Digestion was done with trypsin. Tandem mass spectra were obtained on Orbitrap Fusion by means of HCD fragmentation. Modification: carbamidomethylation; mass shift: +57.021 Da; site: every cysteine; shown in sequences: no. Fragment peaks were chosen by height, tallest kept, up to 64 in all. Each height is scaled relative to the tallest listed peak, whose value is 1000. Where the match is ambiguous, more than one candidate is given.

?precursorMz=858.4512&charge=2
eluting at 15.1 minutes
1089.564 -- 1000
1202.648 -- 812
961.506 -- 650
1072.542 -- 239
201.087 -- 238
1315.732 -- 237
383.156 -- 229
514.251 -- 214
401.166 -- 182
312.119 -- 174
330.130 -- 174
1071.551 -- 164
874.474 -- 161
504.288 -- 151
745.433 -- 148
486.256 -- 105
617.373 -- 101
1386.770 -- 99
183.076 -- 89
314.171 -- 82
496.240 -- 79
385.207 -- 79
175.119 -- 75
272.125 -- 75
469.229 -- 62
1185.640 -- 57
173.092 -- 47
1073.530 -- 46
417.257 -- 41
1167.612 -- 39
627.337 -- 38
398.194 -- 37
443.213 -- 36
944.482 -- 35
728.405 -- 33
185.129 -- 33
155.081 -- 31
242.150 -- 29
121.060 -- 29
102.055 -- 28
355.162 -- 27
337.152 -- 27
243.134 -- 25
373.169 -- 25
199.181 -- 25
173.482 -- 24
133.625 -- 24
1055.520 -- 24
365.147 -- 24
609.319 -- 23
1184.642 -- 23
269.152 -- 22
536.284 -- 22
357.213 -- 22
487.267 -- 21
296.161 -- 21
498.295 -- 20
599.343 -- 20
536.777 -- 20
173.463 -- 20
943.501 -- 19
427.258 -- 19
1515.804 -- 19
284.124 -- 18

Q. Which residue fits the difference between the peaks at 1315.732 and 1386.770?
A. Gap 71.038: alanine (A), residue mass 71.037.

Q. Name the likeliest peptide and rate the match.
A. EAEALIQSEQLSK(gg)R
Confidence: near certain

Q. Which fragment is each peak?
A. 1089.56 y8; 1202.65 y9; 961.51 y7; 1072.54 y8-NH3; 201.09 b2; 1315.73 y10; 383.16 b4-H2O; 514.25 b5; 401.17 b4; 312.12 b3-H2O; 330.13 b3; 1071.55 y8-H2O; 874.47 y6; 504.29 y3; 745.43 y5; 486.26 a5; 617.37 y4; 1386.77 y11; 183.08 b2-H2O; 314.17 internal EAL; 496.24 b5-H2O; 385.21 internal AEAL; 175.12 y1; 272.13 internal AEA; 173.09 a2; 417.26 y2; 627.34 b6; 944.48 y7-NH3; 728.41 y5-NH3; 185.13 internal AL; 242.15 internal IQ; 102.06 a1; 373.17 a4; 609.32 b6-H2O; 1184.64 y9-H2O; 536.28 y8-H2O^2+; 487.27 y3-NH3; 296.16 internal EAL-H2O; 599.34 a6; 536.78 y8-NH3^2+; 943.50 y7-H2O; 427.26 internal EALI; 1515.80 y12